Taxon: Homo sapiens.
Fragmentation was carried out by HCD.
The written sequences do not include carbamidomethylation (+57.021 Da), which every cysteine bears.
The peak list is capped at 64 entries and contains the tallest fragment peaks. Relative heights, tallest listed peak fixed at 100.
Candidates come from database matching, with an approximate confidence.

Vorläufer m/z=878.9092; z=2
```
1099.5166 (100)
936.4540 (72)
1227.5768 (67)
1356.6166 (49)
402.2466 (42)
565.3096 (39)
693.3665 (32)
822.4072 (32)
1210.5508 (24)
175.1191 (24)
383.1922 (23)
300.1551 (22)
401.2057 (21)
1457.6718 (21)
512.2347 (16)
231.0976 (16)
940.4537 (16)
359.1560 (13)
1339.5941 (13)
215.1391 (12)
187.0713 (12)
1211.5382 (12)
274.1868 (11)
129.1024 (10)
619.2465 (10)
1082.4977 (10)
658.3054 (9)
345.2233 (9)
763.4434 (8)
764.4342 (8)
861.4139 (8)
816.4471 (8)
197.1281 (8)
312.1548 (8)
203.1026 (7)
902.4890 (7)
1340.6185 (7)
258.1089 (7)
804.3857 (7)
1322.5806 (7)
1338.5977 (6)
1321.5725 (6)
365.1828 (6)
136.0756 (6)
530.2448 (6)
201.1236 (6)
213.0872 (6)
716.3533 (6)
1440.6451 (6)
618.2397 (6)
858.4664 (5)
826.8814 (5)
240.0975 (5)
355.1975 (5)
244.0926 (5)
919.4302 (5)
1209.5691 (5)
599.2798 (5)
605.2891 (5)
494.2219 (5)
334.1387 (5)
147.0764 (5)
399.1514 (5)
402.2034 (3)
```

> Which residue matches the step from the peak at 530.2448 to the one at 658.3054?
That is a gap of 128.0606, so it matches glutamine (Q) (residue mass 128.0586).

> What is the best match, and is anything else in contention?
1. ADLTEQYNEQYGAVR	99%

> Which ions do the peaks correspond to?
136.0756 is imm Y | 175.1191 is y1 | 187.0713 is b2 | 197.1281 is int. LT-H2O | 203.1026 is int. TE-CO | 213.0872 is int. TE-H2O | 215.1391 is int. LT | 231.0976 is int. TE | 240.0975 is int. EQ-H2O | 244.0926 is int. NE | 258.1089 is int. EQ | 274.1868 is y2 | 300.1551 is b3 | 345.2233 is y3 | 359.1560 is int. TEQ | 383.1922 is b4-H2O | 401.2057 is b4 | 402.2466 is y4 | 512.2347 is b5-H2O | 530.2448 is b5 | 565.3096 is y5 | 605.2891 is y10-H2O++ | 658.3054 is b6 | 693.3665 is y6 | 822.4072 is y7 | 919.4302 is y8-NH3 | 936.4540 is y8 | 1082.4977 is y9-NH3 | 1099.5166 is y9 | 1209.5691 is y10-H2O | 1210.5508 is y10-NH3 | 1227.5768 is y10 | 1338.5977 is y11-H2O | 1339.5941 is y11-NH3 | 1356.6166 is y11 | 1440.6451 is y12-NH3 | 1457.6718 is y12

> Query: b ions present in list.
b2, b3, b4, b5 and b6.

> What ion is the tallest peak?
That peak, m/z 1099.5166, is y9: the last 9 residues (YNEQYGAVR), charge 1+.

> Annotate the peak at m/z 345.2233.
The ion observed at m/z 345.2233 is y3. It represents the last 3 residues (AVR), charge 1+.

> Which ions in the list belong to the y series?
y1, y2, y3, y4, y5, y6, y7, y8, y9, y10, y11 and y12.